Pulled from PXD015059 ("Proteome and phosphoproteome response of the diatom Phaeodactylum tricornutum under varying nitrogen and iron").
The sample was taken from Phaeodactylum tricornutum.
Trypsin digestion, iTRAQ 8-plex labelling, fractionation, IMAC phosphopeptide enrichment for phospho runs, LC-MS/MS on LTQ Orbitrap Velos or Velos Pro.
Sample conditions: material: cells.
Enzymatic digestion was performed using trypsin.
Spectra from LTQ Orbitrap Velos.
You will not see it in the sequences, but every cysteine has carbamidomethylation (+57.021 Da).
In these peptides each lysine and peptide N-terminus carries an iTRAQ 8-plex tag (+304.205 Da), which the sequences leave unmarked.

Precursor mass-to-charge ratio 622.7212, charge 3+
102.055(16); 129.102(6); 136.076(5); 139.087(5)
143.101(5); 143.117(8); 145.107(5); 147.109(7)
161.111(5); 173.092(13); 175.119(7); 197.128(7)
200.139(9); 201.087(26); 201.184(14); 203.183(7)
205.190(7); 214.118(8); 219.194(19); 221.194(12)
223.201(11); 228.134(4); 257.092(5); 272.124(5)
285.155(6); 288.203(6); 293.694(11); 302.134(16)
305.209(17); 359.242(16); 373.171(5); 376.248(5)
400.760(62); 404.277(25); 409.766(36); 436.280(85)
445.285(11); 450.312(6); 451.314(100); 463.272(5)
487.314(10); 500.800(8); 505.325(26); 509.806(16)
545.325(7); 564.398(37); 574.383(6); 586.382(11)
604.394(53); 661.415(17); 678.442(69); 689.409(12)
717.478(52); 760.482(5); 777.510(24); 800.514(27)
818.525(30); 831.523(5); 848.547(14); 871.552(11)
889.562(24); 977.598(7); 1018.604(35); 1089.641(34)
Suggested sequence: VTVLTAEAVNLK 0.99
Precursor mass error: -1.6 ppm; Intensity explained: 64%; Cleavages seen: 11 of 11; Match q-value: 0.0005; Protein match: DUF1995 domain-containing protein (PHATRDRAFT_40199, B7GAR8); Protein's organism: Phaeodactylum tricornutum; Residues whose order the peaks leave open: none
Interpreted peaks:
451.314: y1
564.398: y2
678.442: y3
777.510: y4
848.547: y5
977.598: y6
404.277: b1
505.325: b2
604.394: b3
717.478: b4
818.525: b5
889.562: b6
1018.604: b7
1089.641: b8
661.415: y3-NH3
760.482: y4-NH3
831.523: y5-NH3
487.314: b2-H2O
586.382: b3-H2O
800.514: b5-H2O
871.552: b6-H2O
173.092: internal TA
200.139: internal NL-CO
201.087: internal AE
214.118: internal VN
228.134: internal NL
272.124: internal AEA
285.155: internal AVN
302.134: internal TAE
373.171: internal TAEA
102.055: immonium E
305.209: intact tag